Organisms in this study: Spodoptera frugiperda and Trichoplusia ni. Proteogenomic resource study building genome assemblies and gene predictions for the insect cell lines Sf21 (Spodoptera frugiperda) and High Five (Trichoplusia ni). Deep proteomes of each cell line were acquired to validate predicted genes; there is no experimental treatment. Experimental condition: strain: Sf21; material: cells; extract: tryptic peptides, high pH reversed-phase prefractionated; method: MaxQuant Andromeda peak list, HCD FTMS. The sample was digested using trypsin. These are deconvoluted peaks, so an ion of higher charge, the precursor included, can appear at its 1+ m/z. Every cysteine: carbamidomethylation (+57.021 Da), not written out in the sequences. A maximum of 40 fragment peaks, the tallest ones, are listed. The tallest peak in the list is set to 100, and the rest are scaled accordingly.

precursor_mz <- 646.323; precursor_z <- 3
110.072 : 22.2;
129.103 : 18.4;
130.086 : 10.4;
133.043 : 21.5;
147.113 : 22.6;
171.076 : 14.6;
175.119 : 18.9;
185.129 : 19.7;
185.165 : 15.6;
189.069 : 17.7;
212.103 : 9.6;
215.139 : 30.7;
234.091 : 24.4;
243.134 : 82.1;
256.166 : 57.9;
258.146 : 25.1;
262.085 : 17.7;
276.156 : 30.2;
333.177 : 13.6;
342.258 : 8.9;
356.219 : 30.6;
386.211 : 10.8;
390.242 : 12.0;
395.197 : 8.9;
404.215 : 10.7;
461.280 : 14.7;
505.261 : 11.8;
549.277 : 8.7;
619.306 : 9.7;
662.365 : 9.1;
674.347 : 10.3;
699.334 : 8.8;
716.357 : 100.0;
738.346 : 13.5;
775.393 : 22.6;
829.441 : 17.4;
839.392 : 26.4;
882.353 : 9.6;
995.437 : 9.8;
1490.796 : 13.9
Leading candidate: CTGQPGHGSLLLPNTAGEK
Probability: 99%
Also possible: -
Modified residues: only the fixed ones | Formula: C81H133N25O28S | Calculated mass: 1935.9473 Da | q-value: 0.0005 | Measured neutral mass: 1935.947 Da | Peptide ends: one end was not made by the enzyme | Order taken from the database: C1-T2, G3-Q4, P5-S9
Peaks accounted for: imm. H 110.072 | y1-H2O 129.103 | y1-NH3 130.086 | a1 133.043 | y1 147.113 | internal PN 212.103 | a2 234.091 | y2-H2O 258.146 | b2 262.085 | y2 276.156 | y3 333.177 | y4 404.215 | y5 505.261 | internal PGHGSL 549.277 | y6 619.306 | y7-NH3 699.334 | y7 716.357 | y8 829.441 | b9 882.353 | b10 995.437 | y15 1490.796